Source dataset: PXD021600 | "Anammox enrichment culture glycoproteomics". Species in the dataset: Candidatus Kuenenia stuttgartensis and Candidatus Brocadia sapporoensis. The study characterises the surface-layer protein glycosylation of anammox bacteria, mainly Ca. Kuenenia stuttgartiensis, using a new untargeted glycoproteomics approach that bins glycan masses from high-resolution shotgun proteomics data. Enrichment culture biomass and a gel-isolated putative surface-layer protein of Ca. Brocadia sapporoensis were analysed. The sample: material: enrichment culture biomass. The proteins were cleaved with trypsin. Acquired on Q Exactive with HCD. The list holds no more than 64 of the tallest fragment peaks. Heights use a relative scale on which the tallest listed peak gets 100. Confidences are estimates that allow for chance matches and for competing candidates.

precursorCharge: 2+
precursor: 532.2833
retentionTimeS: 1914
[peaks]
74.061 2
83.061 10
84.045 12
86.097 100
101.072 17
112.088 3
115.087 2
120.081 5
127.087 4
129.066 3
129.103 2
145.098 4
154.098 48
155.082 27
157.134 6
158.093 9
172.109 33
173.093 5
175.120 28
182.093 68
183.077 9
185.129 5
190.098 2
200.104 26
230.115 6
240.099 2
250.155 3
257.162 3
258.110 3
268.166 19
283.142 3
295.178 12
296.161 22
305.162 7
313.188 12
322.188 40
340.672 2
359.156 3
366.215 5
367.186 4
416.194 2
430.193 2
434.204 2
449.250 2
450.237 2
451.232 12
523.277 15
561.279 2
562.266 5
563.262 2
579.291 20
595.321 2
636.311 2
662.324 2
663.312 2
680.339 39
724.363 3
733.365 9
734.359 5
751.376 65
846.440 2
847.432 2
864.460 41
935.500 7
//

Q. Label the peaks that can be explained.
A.
- 175.120: y1+ +R
- 322.188: y2+ +F
- 451.232: y3+ +E
- 579.291: y4+ +Q
- 680.339: y5+ +T
- 340.672: y5++
- 751.376: y6+ +A
- 864.460: y7+ +I
- 935.500: y8+ +A
- 200.104: b2+ +QA
- 313.188: b3+ +I
- 158.093: y1-NH3+
- 305.162: y2-NH3+
- 434.204: y3-NH3+
- 561.279: y4-H2O+
- 562.266: y4-NH3+
- 662.324: y5-H2O+
- 663.312: y5-NH3+
- 733.365: y6-H2O+
- 367.186: y6-H2O++
- 847.432: y7-NH3+
- 182.093: b2-H2O+
- 183.077: b2-NH3+
- 295.178: b3-H2O+
- 296.161: b3-NH3+
- 366.215: b4-H2O+
- 595.321: b6-H2O+
- 724.363: b7-H2O+
- 101.072: a1+
- 172.109: a2+
- 523.277: parent-H2O++
- 145.098: internal-AT-CO
- 155.082: internal-AT-H2O
- 157.134: internal-AI-CO
- 173.093: internal-AT
- 185.129: internal-AI
- 230.115: internal-TQ
- 240.099: internal-QE-H2O
- 258.110: internal-QE
- 359.156: internal-TQE
- 430.193: internal-ATQE
- 74.061: imm(T)
- 84.045: imm(E-H2O)
- 86.097: imm(L/I)
- 112.088: imm(R-NH3)
- 120.081: imm(F)

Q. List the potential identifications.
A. QAIATQEFR
Reliability: 99%

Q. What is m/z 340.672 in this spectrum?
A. m/z 340.672: y5++, the last 5 residues (TQEFR), charge 2+.